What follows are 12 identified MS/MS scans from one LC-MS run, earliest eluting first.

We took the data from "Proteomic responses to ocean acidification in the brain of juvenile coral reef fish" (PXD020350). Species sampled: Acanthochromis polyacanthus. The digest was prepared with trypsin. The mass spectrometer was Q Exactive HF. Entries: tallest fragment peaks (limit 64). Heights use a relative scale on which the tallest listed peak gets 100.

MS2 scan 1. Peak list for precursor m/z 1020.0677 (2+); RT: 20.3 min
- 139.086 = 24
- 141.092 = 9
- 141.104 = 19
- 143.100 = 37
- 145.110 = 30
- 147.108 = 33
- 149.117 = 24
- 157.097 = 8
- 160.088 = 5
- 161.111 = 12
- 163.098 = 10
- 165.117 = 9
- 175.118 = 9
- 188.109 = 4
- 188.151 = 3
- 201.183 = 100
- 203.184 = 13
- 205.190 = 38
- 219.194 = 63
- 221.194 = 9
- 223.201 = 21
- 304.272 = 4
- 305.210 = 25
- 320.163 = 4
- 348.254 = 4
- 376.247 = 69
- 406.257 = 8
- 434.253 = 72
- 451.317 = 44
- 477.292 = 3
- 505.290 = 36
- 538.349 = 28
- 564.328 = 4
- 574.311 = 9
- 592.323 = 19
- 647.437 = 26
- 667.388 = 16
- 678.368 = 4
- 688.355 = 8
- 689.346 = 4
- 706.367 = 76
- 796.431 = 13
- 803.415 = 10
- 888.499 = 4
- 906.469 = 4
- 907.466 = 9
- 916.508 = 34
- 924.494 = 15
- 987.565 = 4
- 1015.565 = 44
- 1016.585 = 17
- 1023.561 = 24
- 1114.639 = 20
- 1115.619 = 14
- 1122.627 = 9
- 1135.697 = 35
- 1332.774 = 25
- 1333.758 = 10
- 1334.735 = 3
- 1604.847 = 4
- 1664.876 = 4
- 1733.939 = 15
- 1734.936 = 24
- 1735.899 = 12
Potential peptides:
1. [iTRAQ8plex]-EASNPLVVQEESK[iTRAQ8plex] picked at isotope +1 - near certain, 99%
Mods: an iTRAQ 8-plex tag on the N-terminus and an iTRAQ 8-plex tag on K13; Protein: Protein disulfide-isomerase (A0A3Q1H9U4)
Peaks accounted for: 451.317 [y(1)], 538.349 [y(2)], 667.388 [y(3)], 796.431 [y(4)], 924.494 [y(5)], 1023.561 [y(6)], 1122.627 [y(7)], 1332.774 [y(9)], 434.253 [b(1)], 505.290 [b(2)], 592.323 [b(3)], 706.367 [b(4)], 803.415 [b(5)], 916.508 [b(6)], 1015.565 [b(7)], 1114.639 [b(8)], 906.469 [y(5)-H2O], 907.466 [y(5)-NH3], 574.311 [b(3)-H2O], 688.355 [b(4)-H2O], 689.346 [b(4)-NH3], 406.257 [a(1)], 477.292 [a(2)], 564.328 [a(3)], 678.368 [a(4)], 305.210 [intact tag]

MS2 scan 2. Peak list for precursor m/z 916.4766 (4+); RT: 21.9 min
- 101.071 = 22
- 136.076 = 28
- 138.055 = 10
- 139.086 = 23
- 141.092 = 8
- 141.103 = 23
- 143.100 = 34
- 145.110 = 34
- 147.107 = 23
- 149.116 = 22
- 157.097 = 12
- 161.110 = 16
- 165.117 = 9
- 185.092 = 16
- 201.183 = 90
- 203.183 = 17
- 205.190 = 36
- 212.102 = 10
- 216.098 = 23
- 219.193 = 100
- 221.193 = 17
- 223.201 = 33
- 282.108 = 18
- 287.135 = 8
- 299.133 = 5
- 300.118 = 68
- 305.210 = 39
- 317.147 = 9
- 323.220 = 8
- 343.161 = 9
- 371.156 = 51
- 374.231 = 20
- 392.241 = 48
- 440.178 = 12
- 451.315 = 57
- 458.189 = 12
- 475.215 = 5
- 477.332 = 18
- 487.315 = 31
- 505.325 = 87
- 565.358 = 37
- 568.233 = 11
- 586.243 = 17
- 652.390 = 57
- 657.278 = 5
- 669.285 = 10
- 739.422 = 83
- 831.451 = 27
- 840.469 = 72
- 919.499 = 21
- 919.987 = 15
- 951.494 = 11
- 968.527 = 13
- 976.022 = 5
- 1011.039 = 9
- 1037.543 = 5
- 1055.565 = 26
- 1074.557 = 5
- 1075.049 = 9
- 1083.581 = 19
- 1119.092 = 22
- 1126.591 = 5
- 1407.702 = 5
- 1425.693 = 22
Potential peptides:
1. [iTRAQ8plex]-SIPNDLK[iTRAQ8plex]DSGSDLSQAPSDASQTSSNK[iTRAQ8plex] picked at isotope +1 - near certain, 99%
Mods: an iTRAQ 8-plex tag on the N-terminus, an iTRAQ 8-plex tag on K7 and an iTRAQ 8-plex tag on K27
Peaks accounted for: 451.315 [y(1)], 565.358 [y(2)], 652.390 [y(3)], 739.422 [y(4)], 840.469 [y(5)], 968.527 [y(6)], 1055.565 [y(7)], 1126.591 [y(8)], 1425.693 [y(11)], 392.241 [b(1)], 505.325 [b(2)], 831.451 [b(5)], 919.499 [b(12)++], 976.022 [b(13)++], 1083.581 [b(15)++], 1119.092 [b(16)++], 951.494 [y(6)-NH3], 1037.543 [y(7)-H2O], 1407.702 [y(11)-H2O], 487.315 [b(2)-H2O], 1011.039 [b(14)-NH3++], 1074.557 [b(15)-H2O++], 1075.049 [b(15)-NH3++], 477.332 [a(2)], 157.097 [PS-CO internal], 185.092 [PS internal], 212.102 [PN internal], 216.098 [SQ internal], 282.108 [PSD-H2O internal], 287.135 [SQA internal], 299.133 [SQT-H2O internal], 300.118 [PSD internal], 317.147 [SQT internal], 343.161 [NDL internal], 371.156 [APSD internal], 458.189 [PSDAS internal], 586.243 [PSDASQ internal], 101.071 [Imm-Q], 305.210 [intact tag]

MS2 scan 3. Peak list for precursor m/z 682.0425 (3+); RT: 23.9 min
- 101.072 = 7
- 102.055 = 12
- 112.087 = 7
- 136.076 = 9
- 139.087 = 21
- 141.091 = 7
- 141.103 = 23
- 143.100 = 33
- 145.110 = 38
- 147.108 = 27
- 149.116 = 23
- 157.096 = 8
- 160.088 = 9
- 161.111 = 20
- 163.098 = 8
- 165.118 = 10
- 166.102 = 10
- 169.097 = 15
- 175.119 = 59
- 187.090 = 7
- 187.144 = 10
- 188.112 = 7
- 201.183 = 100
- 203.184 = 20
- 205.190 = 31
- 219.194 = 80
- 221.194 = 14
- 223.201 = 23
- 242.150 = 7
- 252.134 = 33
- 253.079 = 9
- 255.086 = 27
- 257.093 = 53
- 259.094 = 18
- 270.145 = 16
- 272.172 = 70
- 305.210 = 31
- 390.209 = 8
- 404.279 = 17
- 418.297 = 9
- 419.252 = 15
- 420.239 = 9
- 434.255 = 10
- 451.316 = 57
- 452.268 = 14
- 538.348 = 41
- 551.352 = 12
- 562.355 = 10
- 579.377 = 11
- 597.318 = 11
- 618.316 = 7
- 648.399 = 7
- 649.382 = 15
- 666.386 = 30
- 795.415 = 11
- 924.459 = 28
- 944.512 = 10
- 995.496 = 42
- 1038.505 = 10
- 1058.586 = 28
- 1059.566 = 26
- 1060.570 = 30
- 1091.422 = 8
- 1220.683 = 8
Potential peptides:
1. [iTRAQ8plex]-FVDEEAPATIQSK[iTRAQ8plex] picked at isotope +1 - very likely, 95%
Mods: an iTRAQ 8-plex tag on the N-terminus and an iTRAQ 8-plex tag on K13
Peaks accounted for: 451.316 [y(1)], 538.348 [y(2)], 551.352 [b(2)], 795.415 [b(4)], 924.459 [b(5)], 995.496 [b(6)], 648.399 [y(3)-H2O], 649.382 [y(3)-NH3], 101.072 [Imm-Q], 102.055 [Imm-E], 305.210 [intact tag]

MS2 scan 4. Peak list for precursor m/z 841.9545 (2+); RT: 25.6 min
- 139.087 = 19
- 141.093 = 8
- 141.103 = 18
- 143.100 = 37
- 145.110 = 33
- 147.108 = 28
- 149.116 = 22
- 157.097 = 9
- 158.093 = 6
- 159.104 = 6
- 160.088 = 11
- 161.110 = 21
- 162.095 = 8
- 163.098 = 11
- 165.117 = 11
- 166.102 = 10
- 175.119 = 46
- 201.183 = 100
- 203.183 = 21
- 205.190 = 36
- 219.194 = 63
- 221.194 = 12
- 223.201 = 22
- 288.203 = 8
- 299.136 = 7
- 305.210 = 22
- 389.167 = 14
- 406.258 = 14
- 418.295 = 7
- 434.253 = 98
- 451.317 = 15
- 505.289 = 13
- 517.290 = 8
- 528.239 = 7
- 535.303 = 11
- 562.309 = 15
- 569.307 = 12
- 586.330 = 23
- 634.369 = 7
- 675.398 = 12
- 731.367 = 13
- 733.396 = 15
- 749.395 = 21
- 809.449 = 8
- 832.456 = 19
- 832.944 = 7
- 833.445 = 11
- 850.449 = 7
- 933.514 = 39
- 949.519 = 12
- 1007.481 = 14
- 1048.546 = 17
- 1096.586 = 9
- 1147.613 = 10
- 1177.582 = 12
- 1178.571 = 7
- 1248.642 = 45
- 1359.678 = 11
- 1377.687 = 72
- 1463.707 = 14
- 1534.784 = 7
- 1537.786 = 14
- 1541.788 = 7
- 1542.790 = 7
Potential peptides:
1. [iTRAQ8plex]-ETVDTVFPSNIR picked at isotope +1 - near certain, 99%
Mods: an iTRAQ 8-plex tag on the N-terminus
Peaks accounted for: 175.119 [y(1)], 288.203 [y(2)], 586.330 [y(5)], 733.396 [y(6)], 832.456 [y(7)], 933.514 [y(8)], 1048.546 [y(9)], 1147.613 [y(10)], 1248.642 [y(11)], 434.253 [b(1)], 535.303 [b(2)], 634.369 [b(3)], 749.395 [b(4)], 850.449 [b(5)], 949.519 [b(6)], 1096.586 [b(7)], 158.093 [y(1)-NH3], 569.307 [y(5)-NH3], 517.290 [b(2)-H2O], 1377.687 [b(10)-NH3], 406.258 [a(1)], 832.944 [precursor-NH3++], 299.136 [PSN internal], 305.210 [intact tag], 833.445 [precursor-NH3++ iso1]

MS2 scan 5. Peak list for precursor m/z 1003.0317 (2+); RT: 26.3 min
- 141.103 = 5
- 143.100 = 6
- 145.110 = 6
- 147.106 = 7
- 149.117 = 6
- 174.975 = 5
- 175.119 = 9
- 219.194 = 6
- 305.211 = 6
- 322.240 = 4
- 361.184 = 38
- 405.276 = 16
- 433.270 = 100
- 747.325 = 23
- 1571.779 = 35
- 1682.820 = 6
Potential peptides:
1. [iTRAQ8plex]-QPISVTVLDSSPDGER picked at isotope +1 - very likely, 90%
Mods: an iTRAQ 8-plex tag on the N-terminus
Peaks accounted for: 175.119 [y(1)], 361.184 [y(3)], 747.325 [y(7)], 1571.779 [y(15)], 433.270 [b(1)], 405.276 [a(1)], 305.211 [intact tag]

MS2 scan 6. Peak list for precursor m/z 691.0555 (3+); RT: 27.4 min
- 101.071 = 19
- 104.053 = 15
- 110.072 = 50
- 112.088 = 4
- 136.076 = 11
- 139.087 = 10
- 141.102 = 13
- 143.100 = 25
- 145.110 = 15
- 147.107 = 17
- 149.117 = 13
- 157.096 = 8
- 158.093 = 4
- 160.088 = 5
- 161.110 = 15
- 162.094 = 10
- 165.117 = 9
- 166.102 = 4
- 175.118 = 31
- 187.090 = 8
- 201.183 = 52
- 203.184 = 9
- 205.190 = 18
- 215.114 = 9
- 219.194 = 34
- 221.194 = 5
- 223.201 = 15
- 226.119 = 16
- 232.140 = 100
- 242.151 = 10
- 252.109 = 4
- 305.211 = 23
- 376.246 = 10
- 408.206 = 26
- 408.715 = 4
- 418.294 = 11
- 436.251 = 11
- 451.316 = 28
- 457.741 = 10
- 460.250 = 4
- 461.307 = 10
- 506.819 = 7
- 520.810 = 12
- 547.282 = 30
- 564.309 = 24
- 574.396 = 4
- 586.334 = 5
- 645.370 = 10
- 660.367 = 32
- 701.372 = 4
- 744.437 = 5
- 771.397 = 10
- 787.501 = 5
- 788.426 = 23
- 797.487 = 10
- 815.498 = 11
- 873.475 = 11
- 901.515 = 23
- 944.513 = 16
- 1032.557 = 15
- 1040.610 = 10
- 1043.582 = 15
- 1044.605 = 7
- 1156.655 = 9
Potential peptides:
1. [iTRAQ8plex]-MQHNVLVAEVTQQLR picked at isotope +1 - near certain, 99%
Mods: an iTRAQ 8-plex tag on the N-terminus; Protein: Cullin 3 (CUL3, A0A3Q1ERF3)
Peaks accounted for: 175.118 [y(1)], 645.370 [y(5)], 744.437 [y(6)], 873.475 [y(7)], 944.513 [y(8)], 1043.582 [y(9)], 1156.655 [y(10)], 436.251 [b(1)], 564.309 [b(2)], 701.372 [b(3)], 408.206 [b(4)++], 457.741 [b(5)++], 158.093 [y(1)-NH3], 547.282 [b(2)-NH3], 101.071 [Imm-Q], 104.053 [Imm-M], 110.072 [Imm-H], 112.088 [Imm-R-NH3], 305.211 [intact tag]

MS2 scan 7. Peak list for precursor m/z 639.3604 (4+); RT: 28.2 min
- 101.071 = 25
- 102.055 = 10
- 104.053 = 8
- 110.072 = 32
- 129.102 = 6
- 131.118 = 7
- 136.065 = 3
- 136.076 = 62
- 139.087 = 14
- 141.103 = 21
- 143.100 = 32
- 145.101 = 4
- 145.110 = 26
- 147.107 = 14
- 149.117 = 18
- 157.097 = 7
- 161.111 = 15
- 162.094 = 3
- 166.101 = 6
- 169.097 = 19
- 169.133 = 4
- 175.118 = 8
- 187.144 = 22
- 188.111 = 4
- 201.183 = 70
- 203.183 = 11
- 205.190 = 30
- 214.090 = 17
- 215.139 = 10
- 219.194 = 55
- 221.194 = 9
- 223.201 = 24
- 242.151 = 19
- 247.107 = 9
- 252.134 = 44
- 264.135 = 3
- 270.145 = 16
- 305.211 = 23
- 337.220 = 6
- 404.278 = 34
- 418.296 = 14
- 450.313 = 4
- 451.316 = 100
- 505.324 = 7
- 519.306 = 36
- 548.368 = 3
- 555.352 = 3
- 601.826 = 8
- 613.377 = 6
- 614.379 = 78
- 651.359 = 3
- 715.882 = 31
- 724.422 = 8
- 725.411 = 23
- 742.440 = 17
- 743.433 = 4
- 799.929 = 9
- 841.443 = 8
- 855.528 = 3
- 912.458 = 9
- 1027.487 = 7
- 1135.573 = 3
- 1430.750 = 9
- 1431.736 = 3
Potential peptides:
1. [iTRAQ8plex]-VN[Deamidated]GRPLEMVEPATLQYK[iTRAQ8plex] - near certain, 98%
Mods: an iTRAQ 8-plex tag on the N-terminus, deamidation on N2 and an iTRAQ 8-plex tag on K17; Protein: Small ribosomal subunit protein uS9 (A0A3Q1GLF7)
Peaks accounted for: 451.316 [y(1)], 614.379 [y(2)], 742.440 [y(3)], 855.528 [y(4)], 404.278 [b(1)], 519.306 [b(2)], 601.826 [b(8)++], 651.359 [b(9)++], 1430.750 [b(10)], 715.882 [b(10)++], 799.929 [b(12)++], 724.422 [y(3)-H2O], 725.411 [y(3)-NH3], 841.443 [b(13)-H2O++], 252.134 [PAT-H2O internal], 270.145 [PAT internal], 101.071 [Imm-Q], 102.055 [Imm-E], 104.053 [Imm-M], 136.076 [Imm-Y], 305.211 [intact tag]

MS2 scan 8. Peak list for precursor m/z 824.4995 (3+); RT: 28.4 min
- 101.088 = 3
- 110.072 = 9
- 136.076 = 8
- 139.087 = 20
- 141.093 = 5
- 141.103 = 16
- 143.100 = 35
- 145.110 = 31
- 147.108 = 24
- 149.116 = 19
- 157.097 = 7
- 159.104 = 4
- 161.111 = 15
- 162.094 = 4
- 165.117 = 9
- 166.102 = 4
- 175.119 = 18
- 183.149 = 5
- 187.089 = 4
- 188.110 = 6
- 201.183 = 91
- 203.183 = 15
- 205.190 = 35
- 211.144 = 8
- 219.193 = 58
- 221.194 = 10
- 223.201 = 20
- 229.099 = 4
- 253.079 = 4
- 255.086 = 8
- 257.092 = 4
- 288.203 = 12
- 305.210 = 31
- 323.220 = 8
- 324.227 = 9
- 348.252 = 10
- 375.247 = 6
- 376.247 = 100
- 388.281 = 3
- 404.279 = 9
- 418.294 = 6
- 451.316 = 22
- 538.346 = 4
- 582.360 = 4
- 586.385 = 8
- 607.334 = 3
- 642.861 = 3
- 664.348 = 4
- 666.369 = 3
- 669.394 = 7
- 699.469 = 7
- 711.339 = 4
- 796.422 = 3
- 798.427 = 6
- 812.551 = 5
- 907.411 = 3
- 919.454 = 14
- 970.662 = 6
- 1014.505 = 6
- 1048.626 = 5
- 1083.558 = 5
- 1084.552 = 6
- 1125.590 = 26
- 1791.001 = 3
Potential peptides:
1. [iTRAQ8plex]-APILITK[iTRAQ8plex]PMVESMK[iTRAQ8plex] picked at isotope +1 - near certain, 99%
Mods: an iTRAQ 8-plex tag on the N-terminus, an iTRAQ 8-plex tag on K7 and an iTRAQ 8-plex tag on K14; Protein: NAD(P) transhydrogenase, mitochondrial (A0A3Q1H1D4)
Peaks accounted for: 451.316 [y(1)], 582.360 [y(2)], 669.394 [y(3)], 798.427 [y(4)], 1125.590 [y(7)], 376.247 [b(1)], 586.385 [b(3)], 699.469 [b(4)], 812.551 [b(5)], 348.252 [a(1)], 324.227 [PIL internal], 970.662 [PILITK[iTRAQ8plex] internal], 305.210 [intact tag]

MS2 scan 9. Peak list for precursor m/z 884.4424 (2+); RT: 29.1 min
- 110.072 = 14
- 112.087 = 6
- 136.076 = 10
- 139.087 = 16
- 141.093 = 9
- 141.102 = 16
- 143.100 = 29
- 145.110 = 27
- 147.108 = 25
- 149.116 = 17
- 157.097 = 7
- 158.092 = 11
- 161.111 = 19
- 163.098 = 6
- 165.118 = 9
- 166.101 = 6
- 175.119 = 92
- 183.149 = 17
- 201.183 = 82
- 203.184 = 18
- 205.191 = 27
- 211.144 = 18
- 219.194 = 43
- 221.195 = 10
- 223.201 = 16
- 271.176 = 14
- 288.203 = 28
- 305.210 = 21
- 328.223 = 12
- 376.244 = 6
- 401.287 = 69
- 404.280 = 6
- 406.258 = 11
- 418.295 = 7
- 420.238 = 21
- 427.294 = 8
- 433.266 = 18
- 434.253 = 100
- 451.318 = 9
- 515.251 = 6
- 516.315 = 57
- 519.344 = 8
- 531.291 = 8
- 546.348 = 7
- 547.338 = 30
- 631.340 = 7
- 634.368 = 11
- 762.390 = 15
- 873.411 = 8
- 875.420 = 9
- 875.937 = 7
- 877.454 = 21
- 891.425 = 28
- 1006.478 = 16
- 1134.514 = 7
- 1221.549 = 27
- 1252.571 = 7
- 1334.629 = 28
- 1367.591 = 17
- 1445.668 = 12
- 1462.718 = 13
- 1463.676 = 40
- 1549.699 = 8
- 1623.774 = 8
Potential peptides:
1. [iTRAQ8plex]-ELSQDQ[Deamidated]MDDILR - near certain, 99%
Mods: an iTRAQ 8-plex tag on the N-terminus and deamidation on Q6; Protein: Sodium/potassium-transporting ATPase subunit alpha (A0A3Q1G984)
Peaks accounted for: 175.119 [y(1)], 288.203 [y(2)], 401.287 [y(3)], 516.315 [y(4)], 631.340 [y(5)], 762.390 [y(6)], 891.425 [y(7)], 1134.514 [y(9)], 1221.549 [y(10)], 1334.629 [y(11)], 434.253 [b(1)], 547.338 [b(2)], 634.368 [b(3)], 877.454 [b(5)], 1252.571 [b(8)], 1367.591 [b(9)], 158.092 [y(1)-NH3], 271.176 [y(2)-NH3], 873.411 [y(7)-H2O], 406.258 [a(1)], 519.344 [a(2)], 875.937 [precursor-NH3++], 112.087 [Imm-R-NH3], 305.210 [intact tag]

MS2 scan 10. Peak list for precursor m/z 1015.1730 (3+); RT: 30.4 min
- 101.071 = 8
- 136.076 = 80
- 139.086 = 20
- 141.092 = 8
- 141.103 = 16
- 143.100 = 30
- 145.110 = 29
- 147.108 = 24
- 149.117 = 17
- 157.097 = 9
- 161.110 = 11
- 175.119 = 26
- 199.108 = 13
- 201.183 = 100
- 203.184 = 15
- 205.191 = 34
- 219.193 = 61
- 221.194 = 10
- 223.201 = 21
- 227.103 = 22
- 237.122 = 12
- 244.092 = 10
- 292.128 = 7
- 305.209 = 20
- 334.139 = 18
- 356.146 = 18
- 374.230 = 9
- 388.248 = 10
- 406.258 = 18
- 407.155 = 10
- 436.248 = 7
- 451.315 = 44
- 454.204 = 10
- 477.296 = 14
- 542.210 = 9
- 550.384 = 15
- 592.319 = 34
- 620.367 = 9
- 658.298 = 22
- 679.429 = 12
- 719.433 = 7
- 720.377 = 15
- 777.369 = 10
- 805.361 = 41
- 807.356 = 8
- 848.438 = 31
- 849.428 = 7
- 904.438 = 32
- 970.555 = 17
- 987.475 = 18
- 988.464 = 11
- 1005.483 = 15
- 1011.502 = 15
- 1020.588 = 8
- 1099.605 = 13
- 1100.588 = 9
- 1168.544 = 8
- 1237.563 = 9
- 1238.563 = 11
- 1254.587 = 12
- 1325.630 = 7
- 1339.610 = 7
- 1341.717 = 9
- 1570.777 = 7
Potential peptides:
1. [iTRAQ8plex]-TADQQYQDAFNDELESFK[iTRAQ8plex]ER picked at isotope +1 - near certain, 98%
Mods: an iTRAQ 8-plex tag on the N-terminus and an iTRAQ 8-plex tag on K18; Protein: Hsp90 co-chaperone Cdc37 (A0A3Q1FEB0)
Peaks accounted for: 175.119 [y(1)], 970.555 [y(5)], 1099.605 [y(6)], 1341.717 [y(8)], 1570.777 [y(10)], 406.258 [b(1)], 477.296 [b(2)], 592.319 [b(3)], 720.377 [b(4)], 848.438 [b(5)], 1011.502 [b(6)], 1254.587 [b(8)], 1325.630 [b(9)], 719.433 [y(3)-NH3], 1237.563 [b(8)-NH3], 334.139 [DAF internal], 407.155 [YQD internal], 101.071 [Imm-Q], 136.076 [Imm-Y], 305.209 [intact tag], 1238.563 [b(8)-NH3 iso1]

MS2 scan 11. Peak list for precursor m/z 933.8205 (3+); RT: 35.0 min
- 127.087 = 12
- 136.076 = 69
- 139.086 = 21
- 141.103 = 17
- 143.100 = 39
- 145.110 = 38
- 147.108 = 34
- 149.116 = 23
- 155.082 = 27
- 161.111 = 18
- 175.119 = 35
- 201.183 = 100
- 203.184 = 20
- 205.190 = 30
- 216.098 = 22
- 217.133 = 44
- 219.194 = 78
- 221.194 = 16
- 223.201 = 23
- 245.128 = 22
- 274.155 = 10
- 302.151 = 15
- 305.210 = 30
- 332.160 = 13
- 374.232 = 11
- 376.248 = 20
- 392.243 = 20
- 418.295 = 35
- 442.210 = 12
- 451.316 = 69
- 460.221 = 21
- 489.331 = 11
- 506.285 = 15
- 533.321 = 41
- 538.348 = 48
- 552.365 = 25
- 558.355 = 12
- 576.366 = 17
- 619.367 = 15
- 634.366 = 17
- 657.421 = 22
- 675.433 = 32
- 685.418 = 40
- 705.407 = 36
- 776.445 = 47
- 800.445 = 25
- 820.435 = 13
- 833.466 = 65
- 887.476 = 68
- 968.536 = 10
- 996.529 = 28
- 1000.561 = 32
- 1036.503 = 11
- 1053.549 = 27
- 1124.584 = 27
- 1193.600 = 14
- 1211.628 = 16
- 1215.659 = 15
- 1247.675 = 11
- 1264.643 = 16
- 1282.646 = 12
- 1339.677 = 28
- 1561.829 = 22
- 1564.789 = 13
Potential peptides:
1. [iTRAQ8plex]-LDTAAGYGASAGPFSQLSDFSK[iTRAQ8plex] picked at isotope +1 - near certain, 99%
Mods: an iTRAQ 8-plex tag on the N-terminus and an iTRAQ 8-plex tag on K22; Protein: Microtubule-associated protein 1Aa (A0A3Q1ES06)
Peaks accounted for: 451.316 [y(1)], 538.348 [y(2)], 685.418 [y(3)], 800.445 [y(4)], 887.476 [y(5)], 1000.561 [y(6)], 1215.659 [y(8)], 418.295 [b(1)], 533.321 [b(2)], 634.366 [b(3)], 705.407 [b(4)], 776.445 [b(5)], 833.466 [b(6)], 996.529 [b(7)], 1053.549 [b(8)], 1124.584 [b(9)], 1211.628 [b(10)], 1282.646 [b(11)], 1339.677 [b(12)], 1193.600 [b(10)-H2O], 1264.643 [b(11)-H2O], 968.536 [a(7)], 127.087 [GP-CO internal], 155.082 [GP internal], 216.098 [SQ internal], 217.133 [PF-CO internal], 245.128 [PF internal], 302.151 [GPF internal], 332.160 [PFS internal], 460.221 [PFSQ internal], 136.076 [Imm-Y], 305.210 [intact tag]

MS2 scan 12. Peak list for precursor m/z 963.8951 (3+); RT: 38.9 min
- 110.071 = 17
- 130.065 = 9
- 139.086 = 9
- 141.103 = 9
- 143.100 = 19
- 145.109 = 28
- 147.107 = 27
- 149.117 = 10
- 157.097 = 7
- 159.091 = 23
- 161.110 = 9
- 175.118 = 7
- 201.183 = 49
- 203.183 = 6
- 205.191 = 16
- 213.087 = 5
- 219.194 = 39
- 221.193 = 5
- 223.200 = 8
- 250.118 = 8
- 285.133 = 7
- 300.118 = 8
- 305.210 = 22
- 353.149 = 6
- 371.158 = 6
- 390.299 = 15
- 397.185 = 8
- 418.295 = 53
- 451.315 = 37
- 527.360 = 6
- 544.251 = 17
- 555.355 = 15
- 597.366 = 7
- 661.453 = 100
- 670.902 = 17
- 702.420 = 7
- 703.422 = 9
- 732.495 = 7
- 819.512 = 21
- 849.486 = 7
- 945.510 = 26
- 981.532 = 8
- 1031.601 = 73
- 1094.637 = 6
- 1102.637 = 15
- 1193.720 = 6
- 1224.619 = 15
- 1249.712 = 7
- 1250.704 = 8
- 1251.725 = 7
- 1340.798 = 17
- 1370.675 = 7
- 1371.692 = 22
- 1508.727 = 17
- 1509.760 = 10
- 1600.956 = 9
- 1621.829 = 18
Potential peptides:
1. [iTRAQ8plex]-K[iTRAQ8plex]EDLVFIFWAPDSAPLK[iTRAQ8plex] picked at isotope +1 - near certain, 99%
Mods: an iTRAQ 8-plex tag on the N-terminus, an iTRAQ 8-plex tag on K1 and an iTRAQ 8-plex tag on K17
Peaks accounted for: 451.315 [y(1)], 661.453 [y(3)], 732.495 [y(4)], 819.512 [y(5)], 1031.601 [y(7)], 1102.637 [y(8)], 1193.720 [b(5)], 597.366 [b(5)++], 1340.798 [b(6)], 670.902 [b(6)++], 1600.956 [b(8)], 300.118 [PDS internal], 371.158 [APDS internal], 159.091 [Imm-W], 305.210 [intact tag]